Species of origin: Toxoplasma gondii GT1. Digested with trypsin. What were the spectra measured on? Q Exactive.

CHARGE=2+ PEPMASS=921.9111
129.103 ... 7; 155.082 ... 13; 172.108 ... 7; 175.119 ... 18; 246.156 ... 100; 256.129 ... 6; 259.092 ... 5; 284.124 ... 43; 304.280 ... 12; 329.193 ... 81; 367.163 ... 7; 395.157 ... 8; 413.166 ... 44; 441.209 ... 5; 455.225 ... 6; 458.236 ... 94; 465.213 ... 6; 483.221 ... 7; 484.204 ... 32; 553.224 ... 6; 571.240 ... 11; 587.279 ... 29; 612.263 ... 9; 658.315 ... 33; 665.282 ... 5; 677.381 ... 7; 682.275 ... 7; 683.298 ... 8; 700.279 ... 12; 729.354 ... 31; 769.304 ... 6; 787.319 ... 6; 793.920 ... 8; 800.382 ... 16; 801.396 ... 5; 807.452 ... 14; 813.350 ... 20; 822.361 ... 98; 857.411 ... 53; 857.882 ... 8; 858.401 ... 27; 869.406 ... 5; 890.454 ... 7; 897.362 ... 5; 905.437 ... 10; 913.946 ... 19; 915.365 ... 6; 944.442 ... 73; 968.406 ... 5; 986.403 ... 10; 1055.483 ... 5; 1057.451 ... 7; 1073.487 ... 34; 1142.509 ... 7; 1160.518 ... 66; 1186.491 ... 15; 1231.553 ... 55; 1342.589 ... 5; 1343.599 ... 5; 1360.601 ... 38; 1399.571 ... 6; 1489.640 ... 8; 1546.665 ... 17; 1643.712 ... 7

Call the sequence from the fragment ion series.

Precursor (2+) at m/z 921.9111: neutral mass 1841.808 Da.

y series, C-terminal residue first, counted from water plus a proton (19.018):
y1 175.119: +156.101 = R
y2 246.156: +71.037 = A
y4 458.236: +212.080 = a mass that would fit D + P
y5 587.279: +129.043 = E
y6 658.315: +71.036 = A
y7 729.354: +71.039 = A
y? 857.411: +128.057 = a mass that would fit Q, or A + G
y? 944.442: +87.031 = S
y? 1073.487: +129.045 = E
y? 1160.518: +87.031 = S
y? 1231.553: +71.035 = A
y? 1360.601: +129.048 = E
y? 1489.640: +129.039 = E
y? 1546.665: +57.025 = G
y? 1643.712: +97.047 = P
Subtract the last y ion from the whole peptide (MH+): 199.10 = a mass that would fit A + Q

b series, reading in from the N-terminus, initial value a proton (1.007):
b? 483.221: +482.214 = unidentified residues
b? 612.263: +129.042 = E
b? 683.298: +71.035 = A
b? 986.403: +303.105 = unidentified residues

Putting the steps together: <gap 199.10>PGEEASES<gap 128.057>AAE<gap 212.080>AR. This is not a full sequence.

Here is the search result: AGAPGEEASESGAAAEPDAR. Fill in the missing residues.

The gap of 199.10 is AGA, calculated 199.096.
The gap of 128.057 is GA, calculated 128.059.
The gap of 212.080 is PD, calculated 212.080.
Peptide mass: 1841.803 Da (calculated).

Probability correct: 0.99
Assignments:
int PG 155.082
a3 172.108
y1 175.119
y2 246.156
int EE 259.092
int PGE 284.124
int PGEE 413.166
y4-NH3 441.209
a6 455.225
y4 458.236
b6-H2O 465.213
b6 483.221
int PGEEA 484.204
int PGEEAS 571.240
y5 587.279
b7 612.263
y6 658.315
b8 683.298
y7 729.354
y17-H2O 2+ 813.350
y17 2+ 822.361
y9 857.411
y18 2+ 857.882
y10 944.442
b11 986.403
y11-H2O 1055.483
y11 1073.487
y12-H2O 1142.509
y12 1160.518
y13 1231.553
y14-H2O 1342.589
y14-H2O M+1 1343.599
y14 1360.601
y15 1489.640
y16 1546.665
y17 1643.712